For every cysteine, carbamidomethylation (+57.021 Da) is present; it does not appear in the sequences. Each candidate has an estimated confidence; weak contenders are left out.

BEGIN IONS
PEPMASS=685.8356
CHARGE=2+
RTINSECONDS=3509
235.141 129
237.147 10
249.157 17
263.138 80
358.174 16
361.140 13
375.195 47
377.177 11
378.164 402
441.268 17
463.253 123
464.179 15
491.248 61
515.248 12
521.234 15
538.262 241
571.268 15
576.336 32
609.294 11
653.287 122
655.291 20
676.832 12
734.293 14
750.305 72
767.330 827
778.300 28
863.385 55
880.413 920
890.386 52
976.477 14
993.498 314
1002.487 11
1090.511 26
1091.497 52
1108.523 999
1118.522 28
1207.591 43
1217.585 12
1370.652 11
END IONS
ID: YVDILNDYAER - 99%
Mods: none
Formula: C61H91N15O21
Calculated monoisotopic mass: 1369.6514 Da
Precursor mass error: +3.8 ppm
Bonds covered: 8 of 10
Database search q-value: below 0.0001
Residues whose order the peaks leave open: A9-R11
Annotated peaks: 235.141 a2 | 263.138 b2 | 358.174 y3-NH3 | 375.195 y3 | 378.164 b3 | 441.268 int VDIL | 463.253 a4 | 464.179 int NDYA | 491.248 b4 | 521.234 y4-NH3 | 538.262 y4 | 653.287 y5 | 676.832 p-H2O^2 | 750.305 y6-NH3 | 767.330 y6 | 863.385 y7-NH3 | 880.413 y7 | 976.477 y8-NH3 | 993.498 y8 | 1090.511 y9-H2O | 1091.497 y9-NH3 | 1108.523 y9 | 1207.591 y10 | 1370.652 p

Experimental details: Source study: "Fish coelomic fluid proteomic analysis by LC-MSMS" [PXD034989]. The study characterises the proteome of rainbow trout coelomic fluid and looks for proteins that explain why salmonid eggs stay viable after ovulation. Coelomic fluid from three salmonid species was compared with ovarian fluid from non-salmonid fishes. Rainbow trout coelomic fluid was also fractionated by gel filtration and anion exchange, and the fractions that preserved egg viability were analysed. The protease here was trypsin. The instrument was timsTOF Pro.